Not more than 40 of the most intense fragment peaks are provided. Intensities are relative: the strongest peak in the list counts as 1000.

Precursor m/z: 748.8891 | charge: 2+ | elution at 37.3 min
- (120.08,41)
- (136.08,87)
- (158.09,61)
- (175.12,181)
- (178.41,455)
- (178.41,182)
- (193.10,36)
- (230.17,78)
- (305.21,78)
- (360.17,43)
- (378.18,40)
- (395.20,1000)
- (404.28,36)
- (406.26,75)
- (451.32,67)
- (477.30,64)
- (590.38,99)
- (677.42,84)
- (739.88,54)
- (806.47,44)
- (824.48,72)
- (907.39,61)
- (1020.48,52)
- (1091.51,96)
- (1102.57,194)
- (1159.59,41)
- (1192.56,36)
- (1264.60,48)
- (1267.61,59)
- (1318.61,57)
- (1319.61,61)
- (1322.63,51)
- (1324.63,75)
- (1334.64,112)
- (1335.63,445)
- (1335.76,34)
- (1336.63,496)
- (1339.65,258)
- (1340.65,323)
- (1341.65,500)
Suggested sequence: [TMTpro]-TALSFYDGYR (0.99)
Modifications: a TMTpro tag on the N-terminus | Calculated monoisotopic mass: 1495.7632 Da | Matched intensity: 41% | Backbone bonds with an ion: 8 of 9 | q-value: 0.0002 | From protein: 6-phosphogluconate dehydrogenase, decarboxylating (PGD, P52209) | Observed mass: 1495.764 Da
Fragment matches: 120.08 is imm(F) | 136.08 is imm(Y) | 158.09 is y1-NH3 | 175.12 is y1 | 305.21 is whole tag | 378.18 is y3-NH3 | 395.20 is y3 | 406.26 is b1 | 477.30 is b2 | 590.38 is b3 | 677.42 is b4 | 739.88 is precursor-H2O²⁺ | 806.47 is b5-H2O | 824.48 is b5 | 907.39 is y7 | 1020.48 is y8 | 1091.51 is y9 | 1102.57 is b7 | 1159.59 is b8

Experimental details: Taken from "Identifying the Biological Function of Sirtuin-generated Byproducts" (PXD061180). The sample under study is from Homo sapiens. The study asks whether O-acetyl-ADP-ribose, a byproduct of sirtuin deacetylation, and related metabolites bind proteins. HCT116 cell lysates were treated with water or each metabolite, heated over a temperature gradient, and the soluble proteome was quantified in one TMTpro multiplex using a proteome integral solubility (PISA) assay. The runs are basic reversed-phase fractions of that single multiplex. Sample details: strain: HCT116; material: cell lysate; extract: soluble fraction after 48-58 °C heat gradient; multiplexed treatments: water control, O-acetyl-ADP-ribose, ADP-ribose, nicotinamide, NAD, AMP (1 mM each). The peptides result from digestion with trypsin. Precursors were fragmented using HCD; instrument: Orbitrap Fusion Lumos.